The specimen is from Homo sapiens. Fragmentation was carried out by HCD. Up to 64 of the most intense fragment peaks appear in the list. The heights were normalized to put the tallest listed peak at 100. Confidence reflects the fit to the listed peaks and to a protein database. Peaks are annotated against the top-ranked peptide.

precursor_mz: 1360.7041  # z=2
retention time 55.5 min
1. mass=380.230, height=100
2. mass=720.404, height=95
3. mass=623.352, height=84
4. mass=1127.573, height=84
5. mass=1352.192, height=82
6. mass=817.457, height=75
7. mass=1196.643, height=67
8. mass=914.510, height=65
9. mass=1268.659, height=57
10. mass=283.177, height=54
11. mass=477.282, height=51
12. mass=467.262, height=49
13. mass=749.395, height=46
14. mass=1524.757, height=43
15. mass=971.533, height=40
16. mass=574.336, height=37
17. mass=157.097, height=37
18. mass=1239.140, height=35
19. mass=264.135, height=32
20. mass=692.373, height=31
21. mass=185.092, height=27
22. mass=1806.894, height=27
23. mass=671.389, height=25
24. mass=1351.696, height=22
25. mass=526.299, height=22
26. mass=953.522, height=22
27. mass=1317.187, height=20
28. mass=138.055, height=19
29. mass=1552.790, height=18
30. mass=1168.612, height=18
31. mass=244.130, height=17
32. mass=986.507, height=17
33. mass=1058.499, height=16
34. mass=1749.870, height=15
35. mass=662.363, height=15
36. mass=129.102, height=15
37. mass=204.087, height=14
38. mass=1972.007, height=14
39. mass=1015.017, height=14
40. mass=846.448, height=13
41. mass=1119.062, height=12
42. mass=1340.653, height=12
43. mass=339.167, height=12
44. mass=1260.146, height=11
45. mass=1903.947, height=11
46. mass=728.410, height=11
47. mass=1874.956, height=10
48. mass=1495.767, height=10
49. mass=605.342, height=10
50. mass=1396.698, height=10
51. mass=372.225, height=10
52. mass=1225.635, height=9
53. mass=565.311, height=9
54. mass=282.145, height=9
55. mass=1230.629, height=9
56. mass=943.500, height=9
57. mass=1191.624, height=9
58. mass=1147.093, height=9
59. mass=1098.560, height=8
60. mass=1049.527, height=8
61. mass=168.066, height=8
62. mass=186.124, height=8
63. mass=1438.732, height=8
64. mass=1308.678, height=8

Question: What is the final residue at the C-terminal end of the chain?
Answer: Q = glutamine.

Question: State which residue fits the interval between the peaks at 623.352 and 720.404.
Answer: For a gap of 97.052, the match is proline (P), with residue mass 97.053.

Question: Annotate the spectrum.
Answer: 244.130: y2 +PQ | 372.225: y3 +K | 526.299: y5 +PG | 623.352: y6 +P | 720.404: y7 +P | 817.457: y8 +P | 914.510: y9 +P | 971.533: y10 +G | 1196.643: y12 +PQ | 1495.767: y15 +GNQ | 1552.790: y16 +G | 1874.956: y19 +PPQ | 1972.007: y20 +P | 986.507: y20 2+ | 1015.017: y21 2+ +G | 1127.573: y23 2+ +PQ | 1191.624: y24 2+ +K | 1268.659: y26 2+ +PG | 1317.187: y27 2+ +P | 185.092: b2 +SP | 282.145: b3 +P | 339.167: b4 +G | 467.262: b5 +K | 692.373: b7 +PQ | 749.395: b8 +G | 846.448: b9 +P | 943.500: b10 +P | 1168.612: b12 +PQ | 1225.635: b13 +G | 1396.698: b15 +GN | 1524.757: b16 +Q | 1749.870: b18 +PQ | 1806.894: b19 +G | 1903.947: b20 +P | 1049.527: b22 2+ +PP | 1239.140: b26 2+ | 1119.062: y23-NH3 2+ | 1260.146: y26-NH3 2+ | 1308.678: y27-NH3 2+ | 264.135: b3-H2O | 1230.629: b26-NH3 2+ | 157.097: a2 | 1351.696: precursor-H2O 2+ | 1352.192: precursor-NH3 2+ | 186.124: int(GK) | 283.177: int(PGK) | 380.230: int(PPGK) | 477.282: int(PPGKP) | 565.311: int(PGKPQG) | 574.336: int(PPPPGK) | 605.342: int(PPGKPQ)

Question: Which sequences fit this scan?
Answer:
- SPPGKPQGPPPQGGNQPQGPPPPPGKPQ (0.99)